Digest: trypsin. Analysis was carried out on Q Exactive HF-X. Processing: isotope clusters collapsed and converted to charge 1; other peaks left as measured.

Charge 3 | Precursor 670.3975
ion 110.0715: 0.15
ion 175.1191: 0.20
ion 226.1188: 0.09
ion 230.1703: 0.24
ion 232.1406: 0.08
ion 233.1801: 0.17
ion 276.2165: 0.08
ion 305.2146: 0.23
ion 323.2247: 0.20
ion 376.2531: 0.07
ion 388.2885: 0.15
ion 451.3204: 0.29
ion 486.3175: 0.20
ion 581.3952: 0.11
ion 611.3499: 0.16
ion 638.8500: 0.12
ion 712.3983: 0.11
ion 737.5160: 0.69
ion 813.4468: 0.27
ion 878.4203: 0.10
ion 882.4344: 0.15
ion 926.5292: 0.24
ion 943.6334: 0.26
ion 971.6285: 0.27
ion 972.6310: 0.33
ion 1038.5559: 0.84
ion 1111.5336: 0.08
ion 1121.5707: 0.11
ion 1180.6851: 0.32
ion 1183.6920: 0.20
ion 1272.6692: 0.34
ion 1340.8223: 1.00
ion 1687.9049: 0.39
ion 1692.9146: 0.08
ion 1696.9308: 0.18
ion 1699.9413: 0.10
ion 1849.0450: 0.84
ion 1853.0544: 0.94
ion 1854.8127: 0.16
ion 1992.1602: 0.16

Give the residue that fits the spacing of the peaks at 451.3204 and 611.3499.
Between the peaks lies a gap of 160.0295, matching cysteine (C) with carbamidomethylation, for which the residue mass is 160.0306.

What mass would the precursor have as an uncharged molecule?
2008.171 Da. Working: subtract the proton mass 1.00728 from the m/z, then multiply by 3.

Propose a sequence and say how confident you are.
(tmtpro)-K(tmtpro)PHPQTTC(cam)K(tmtpro) 0.99

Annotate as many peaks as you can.
1038.5559: y6 | 737.5160: b1 | 1272.6692: y8 | 972.6310: b3 M+1 | 451.3204: y1 | 971.6285: b3 | 813.4468: y4 | 943.6334: a3 | 305.2146: intact tag | 486.3175: b3^2 | 611.3499: y2 | 110.0715: imm(H) | 712.3983: y3

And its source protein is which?
Complement factor B-like (LOC103064663, A0A9F2WJ19), residues 131 to 139.

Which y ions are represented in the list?
y1, y2, y3, y4, y6 and y8.

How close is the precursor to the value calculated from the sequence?
From the calculated m/z, 670.3976, an error of -0.1 ppm follows.

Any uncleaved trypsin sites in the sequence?
The peptide contains none.